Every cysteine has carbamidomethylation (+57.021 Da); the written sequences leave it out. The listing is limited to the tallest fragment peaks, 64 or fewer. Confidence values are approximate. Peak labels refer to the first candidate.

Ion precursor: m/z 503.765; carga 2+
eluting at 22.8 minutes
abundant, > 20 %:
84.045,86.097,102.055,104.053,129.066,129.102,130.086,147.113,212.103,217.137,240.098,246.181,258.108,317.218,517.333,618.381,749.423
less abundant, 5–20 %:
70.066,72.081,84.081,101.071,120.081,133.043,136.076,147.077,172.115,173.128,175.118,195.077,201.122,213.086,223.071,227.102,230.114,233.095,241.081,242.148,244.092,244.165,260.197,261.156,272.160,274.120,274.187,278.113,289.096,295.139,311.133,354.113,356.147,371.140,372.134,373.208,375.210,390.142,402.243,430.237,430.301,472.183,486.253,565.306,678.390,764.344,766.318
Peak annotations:
mz,ion
147.113,y1+ +K
246.181,y2+ +V
317.218,y3+ +A
430.301,y4+ +L
517.333,y5+ +S
618.381,y6+ +T
749.423,y7+ +M
258.108,b2+ +EQ
129.102,y1-H2O+
130.086,y1-NH3+
430.237,y8-H2O++
240.098,b2-H2O+
241.081,b2-NH3+
371.140,b3-H2O+
472.183,b4-H2O+
102.055,a1+
230.114,a2+
173.128,int(SL-CO)
201.122,int(SL)
233.095,int(MT)
272.160,int(SLA)
373.208,int(TSLA)
72.081,imm. V
84.045,imm. E-H2O
84.081,imm. K-NH3
86.097,imm. L/I
101.071,imm. Q
104.053,imm. M
Peptide: EQMTSLAVK
How sure: confident, 99%
Backbone bonds with an ion: 7 of 8 | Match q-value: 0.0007 | Measured neutral mass: 1005.515 Da | Residues the ladder does not order: E1-Q2

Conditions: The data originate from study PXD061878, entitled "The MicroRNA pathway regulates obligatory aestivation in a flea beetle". The biological source of the sample is Psylliodes chrysocephalus. The sample: material: whole body, adult females (pool of 4). Proteolytic enzyme: trypsin. Data were collected with HCD fragmentation on Q Exactive.